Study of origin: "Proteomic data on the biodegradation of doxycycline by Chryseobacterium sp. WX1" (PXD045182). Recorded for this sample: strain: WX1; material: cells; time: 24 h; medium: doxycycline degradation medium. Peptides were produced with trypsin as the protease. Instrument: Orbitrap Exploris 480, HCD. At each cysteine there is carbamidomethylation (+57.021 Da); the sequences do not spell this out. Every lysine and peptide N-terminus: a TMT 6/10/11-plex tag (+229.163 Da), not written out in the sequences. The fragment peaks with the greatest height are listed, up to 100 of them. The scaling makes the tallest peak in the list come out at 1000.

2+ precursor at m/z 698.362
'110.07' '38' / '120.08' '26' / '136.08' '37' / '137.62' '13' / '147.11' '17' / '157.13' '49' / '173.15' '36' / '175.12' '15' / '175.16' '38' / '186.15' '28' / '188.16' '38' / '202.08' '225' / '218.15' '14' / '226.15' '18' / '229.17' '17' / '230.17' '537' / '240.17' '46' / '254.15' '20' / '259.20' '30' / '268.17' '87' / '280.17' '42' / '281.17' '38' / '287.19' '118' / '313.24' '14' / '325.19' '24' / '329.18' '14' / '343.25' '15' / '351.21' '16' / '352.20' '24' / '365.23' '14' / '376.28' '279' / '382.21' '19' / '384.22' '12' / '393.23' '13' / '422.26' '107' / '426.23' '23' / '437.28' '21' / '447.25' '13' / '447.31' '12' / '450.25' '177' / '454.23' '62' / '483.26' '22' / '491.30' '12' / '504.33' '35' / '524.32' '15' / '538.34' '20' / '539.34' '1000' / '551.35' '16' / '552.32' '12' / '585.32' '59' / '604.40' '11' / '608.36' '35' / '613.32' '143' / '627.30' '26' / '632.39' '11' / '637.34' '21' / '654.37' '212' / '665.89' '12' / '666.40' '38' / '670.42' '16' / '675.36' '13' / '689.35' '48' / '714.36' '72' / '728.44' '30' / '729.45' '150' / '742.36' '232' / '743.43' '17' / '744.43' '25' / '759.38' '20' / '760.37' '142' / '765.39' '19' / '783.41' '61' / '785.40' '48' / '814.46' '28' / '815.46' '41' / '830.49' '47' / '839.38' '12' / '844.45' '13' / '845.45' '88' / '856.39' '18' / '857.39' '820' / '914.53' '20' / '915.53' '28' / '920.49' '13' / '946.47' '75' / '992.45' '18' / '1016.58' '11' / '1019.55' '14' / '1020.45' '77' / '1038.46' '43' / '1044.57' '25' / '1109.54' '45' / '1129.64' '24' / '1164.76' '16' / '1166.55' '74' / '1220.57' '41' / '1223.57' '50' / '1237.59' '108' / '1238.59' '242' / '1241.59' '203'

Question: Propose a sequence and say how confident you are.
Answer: GYYEN(+0.98)YK
Posterior probability: 99%
Could also be: none close

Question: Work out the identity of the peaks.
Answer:
- y2, 539.34
- b5, 857.39
- whole tag, 230.17
- y1, 376.28
- b4, 742.36
- y3, 654.37
- b2, 450.25
- b3, 613.32
- b1, 287.19
- a2, 422.26
- b6, 1020.45
- y5, 946.47
- a4, 714.36
- y4, 783.41
- a3, 585.32
- precursor-H2O++, 689.35
- y6, 1109.54
- imm. Y, 136.08
- a1, 259.20
- y3-NH3, 637.34
- y4-H2O, 765.39
- a6, 992.45
- b5-H2O, 839.38

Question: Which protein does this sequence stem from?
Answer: TonB-dependent receptor (AOB46_09470, A0A0N0ZX35, Chryseobacterium indologenes), residues 310 to 316; it is shared, with other genes numbering 4.